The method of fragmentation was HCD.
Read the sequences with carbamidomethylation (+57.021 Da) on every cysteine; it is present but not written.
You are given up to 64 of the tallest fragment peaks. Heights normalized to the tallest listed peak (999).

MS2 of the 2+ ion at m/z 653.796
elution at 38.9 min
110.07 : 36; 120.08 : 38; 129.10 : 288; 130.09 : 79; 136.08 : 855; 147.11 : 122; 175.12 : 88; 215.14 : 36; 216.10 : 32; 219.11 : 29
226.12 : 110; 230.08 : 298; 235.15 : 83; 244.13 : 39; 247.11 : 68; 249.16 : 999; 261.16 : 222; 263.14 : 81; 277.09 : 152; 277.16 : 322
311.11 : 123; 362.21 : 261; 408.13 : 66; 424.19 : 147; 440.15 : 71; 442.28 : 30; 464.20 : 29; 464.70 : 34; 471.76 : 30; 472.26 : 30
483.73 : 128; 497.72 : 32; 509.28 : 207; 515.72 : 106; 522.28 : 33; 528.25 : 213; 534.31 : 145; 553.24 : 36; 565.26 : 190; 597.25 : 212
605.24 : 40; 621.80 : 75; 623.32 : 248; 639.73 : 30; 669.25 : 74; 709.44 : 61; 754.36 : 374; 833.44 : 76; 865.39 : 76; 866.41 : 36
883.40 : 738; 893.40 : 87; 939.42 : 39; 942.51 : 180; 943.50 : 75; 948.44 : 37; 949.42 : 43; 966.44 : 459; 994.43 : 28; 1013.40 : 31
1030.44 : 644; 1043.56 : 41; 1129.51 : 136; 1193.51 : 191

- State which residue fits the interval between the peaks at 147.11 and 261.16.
  Gap: 114.05 | Match: asparagine (N) | Residue mass: 114.04

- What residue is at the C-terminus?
  That is lysine (K).

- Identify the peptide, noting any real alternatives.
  {"IYM[Oxidation]EMNFTNK": "very high, 99%"}

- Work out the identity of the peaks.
  y1+ +K (147.11); y2+ +N (261.16); y3+ +T (362.21); y4+ +F (509.28); y5+ +N (623.32); y6+ +M (754.36); y7+ +E (883.40); y8+ +M[Oxidation] (1030.44); y8++ (515.72); y9+ +Y (1193.51); y9++ (597.25); b2+ +IY (277.16); b3+ +M[Oxidation] (424.19); b4+ +E (553.24); y1-H2O+ (129.10); y1-NH3+ (130.09); y2-NH3+ (244.13); y7-H2O+ (865.39); y8-CH4SO+ (966.44); y8-CH4SO++ (483.73); y9-CH4SO++ (565.26); a2+ (249.16); prec-CH4SO++ (621.80); int TN (216.10); int M[Oxidation]E (277.09); int YM[Oxidation] (311.11); int M[Oxidation]EM (408.13); int YM[Oxidation]E (440.15); imm(F) (120.08); imm(Y) (136.08)